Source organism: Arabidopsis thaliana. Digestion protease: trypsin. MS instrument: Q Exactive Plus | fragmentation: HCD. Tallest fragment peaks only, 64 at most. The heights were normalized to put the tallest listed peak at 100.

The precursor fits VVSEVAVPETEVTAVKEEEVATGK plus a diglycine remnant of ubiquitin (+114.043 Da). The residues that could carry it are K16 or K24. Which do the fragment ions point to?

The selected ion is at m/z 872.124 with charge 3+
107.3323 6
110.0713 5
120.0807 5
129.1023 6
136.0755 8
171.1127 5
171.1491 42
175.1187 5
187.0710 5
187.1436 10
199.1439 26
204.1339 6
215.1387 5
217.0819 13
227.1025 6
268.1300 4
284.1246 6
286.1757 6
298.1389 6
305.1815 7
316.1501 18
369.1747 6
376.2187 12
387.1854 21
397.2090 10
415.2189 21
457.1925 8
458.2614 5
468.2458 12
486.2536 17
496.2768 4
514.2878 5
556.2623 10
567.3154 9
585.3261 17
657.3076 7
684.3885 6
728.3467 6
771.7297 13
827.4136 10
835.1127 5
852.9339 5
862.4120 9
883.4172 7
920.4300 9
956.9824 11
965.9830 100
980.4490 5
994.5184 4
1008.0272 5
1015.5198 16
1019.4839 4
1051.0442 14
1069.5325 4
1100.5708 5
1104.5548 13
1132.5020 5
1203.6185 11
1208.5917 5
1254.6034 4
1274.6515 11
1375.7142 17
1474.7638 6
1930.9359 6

The evidence from y3 at 305.1815, y4 at 376.2187 and y8 at 862.4120 fits K16 and not K24. The answer is K16, corresponding to VVSEVAVPETEVTAVK[GG]EEEVATGK.

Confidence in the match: 0.99
Interpreted peaks:
ion	m/z
y1-H2O	129.1023
VA internal	171.1127
a2	171.1491
b2	199.1439
y2	204.1339
SE internal	217.0819
PE internal	227.1025
b3	286.1757
VSE-H2O internal	298.1389
y3	305.1815
VSE internal	316.1501
y4	376.2187
SEVA internal	387.1854
b4-H2O	397.2090
b4	415.2189
PETE internal	457.1925
y5-NH3	458.2614
b5-H2O	496.2768
b5	514.2878
PETEV internal	556.2623
b6-H2O	567.3154
b6	585.3261
PETEVT internal	657.3076
b7	684.3885
y15 2+	852.9339
y8	862.4120
y17-H2O 2+	956.9824
y17 2+	965.9830
y18 2+	1015.5198
y19 2+	1051.0442
y20 2+	1100.5708
y9	1104.5548
y10	1203.6185
y22 2+	1208.5917
y11	1274.6515
y12	1375.7142
y13	1474.7638
y17	1930.9359